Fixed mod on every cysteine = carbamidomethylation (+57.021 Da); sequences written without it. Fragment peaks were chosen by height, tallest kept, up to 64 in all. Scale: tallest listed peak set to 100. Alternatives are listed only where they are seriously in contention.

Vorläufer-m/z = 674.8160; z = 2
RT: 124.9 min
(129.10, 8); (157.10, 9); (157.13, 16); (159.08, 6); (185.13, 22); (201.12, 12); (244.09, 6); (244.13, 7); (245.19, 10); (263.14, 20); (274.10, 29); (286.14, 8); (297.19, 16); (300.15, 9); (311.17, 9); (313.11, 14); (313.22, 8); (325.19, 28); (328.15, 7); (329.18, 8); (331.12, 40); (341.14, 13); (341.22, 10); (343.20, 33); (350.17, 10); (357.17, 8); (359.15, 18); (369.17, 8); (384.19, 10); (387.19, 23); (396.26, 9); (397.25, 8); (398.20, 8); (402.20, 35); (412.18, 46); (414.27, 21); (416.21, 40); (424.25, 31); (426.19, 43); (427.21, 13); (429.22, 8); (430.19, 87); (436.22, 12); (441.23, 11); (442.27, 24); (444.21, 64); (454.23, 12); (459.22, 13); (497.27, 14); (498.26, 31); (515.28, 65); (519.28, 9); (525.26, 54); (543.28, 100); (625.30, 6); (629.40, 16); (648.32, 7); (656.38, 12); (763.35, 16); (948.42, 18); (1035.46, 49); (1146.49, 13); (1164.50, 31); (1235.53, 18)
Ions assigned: 1035.46 -> y10, 1164.50 -> y11, 185.13 -> b2, 948.42 -> y9, 1235.53 -> y12, 763.35 -> y7, 157.13 -> a2, 1146.49 -> y11-H2O, 519.28 -> y5, 129.10 -> y1-H2O, 244.13 -> y2-H2O, 648.32 -> y6
Best hit: LAESGQDESGLDK
Reliability: very high
Also possible: none in contention
Modifications: none
Calculated mass: 1347.6154 Da
Neutral mass: 1347.617 Da

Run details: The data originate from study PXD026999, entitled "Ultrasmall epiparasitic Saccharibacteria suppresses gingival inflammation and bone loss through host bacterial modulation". The sample derives from Schaalia odontolytica. Experimental condition: material: cell wall; medium: brain heart infusion (BHI) broth; time: 24 h growth; extract: mutanolysin-released cell wall proteins. The protease used was trypsin. The peptides were measured on Orbitrap Fusion.